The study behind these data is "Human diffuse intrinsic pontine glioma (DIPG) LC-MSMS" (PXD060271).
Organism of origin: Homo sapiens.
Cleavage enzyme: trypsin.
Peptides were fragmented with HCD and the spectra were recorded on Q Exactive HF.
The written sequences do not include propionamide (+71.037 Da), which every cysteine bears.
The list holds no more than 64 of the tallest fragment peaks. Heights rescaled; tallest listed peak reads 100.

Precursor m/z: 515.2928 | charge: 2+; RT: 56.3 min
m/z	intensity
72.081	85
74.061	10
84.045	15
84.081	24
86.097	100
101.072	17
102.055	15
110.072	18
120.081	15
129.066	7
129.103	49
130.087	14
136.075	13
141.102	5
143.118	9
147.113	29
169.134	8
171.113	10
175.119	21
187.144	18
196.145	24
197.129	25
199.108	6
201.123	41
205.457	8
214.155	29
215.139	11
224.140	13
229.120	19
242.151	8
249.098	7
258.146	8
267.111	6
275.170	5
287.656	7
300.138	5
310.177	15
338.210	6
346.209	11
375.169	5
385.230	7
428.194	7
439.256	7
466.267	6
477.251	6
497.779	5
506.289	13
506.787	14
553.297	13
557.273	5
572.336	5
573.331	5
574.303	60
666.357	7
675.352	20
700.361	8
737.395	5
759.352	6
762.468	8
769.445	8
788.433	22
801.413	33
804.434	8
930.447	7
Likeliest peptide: QILTPMAQK
Chance of being right: 99%
Could also be: none
Mods: none; Monoisotopic mass: 1028.5689 Da; Precursor error: +2.1 ppm; Matched intensity: 49%; Bonds covered: 7 of 8; Protein's organism: Homo sapiens; Observed mass: 1028.571 Da; Stretches of unproven order: Q1-I2
Fragment matches: 147.113: y1 | 275.170: y2 | 346.209: y3 | 477.251: y4 | 574.303: y5 | 287.656: y5 2+ | 675.352: y6 | 788.433: y7 | 242.151: b2 | 129.103: y1-H2O | 130.087: y1-NH3 | 258.146: y2-NH3 | 557.273: y5-NH3 | 224.140: b2-H2O | 338.210: b3-NH3 | 439.256: b4-NH3 | 101.072: a1 | 214.155: a2 | 506.289: p-H2O 2+ | 300.138: PMA internal | 428.194: PMAQ internal | 74.061: imm T | 84.045: imm Q-NH3 | 84.081: imm K-NH3 | 86.097: imm L/I | 506.787: p-H2O 2+ isotope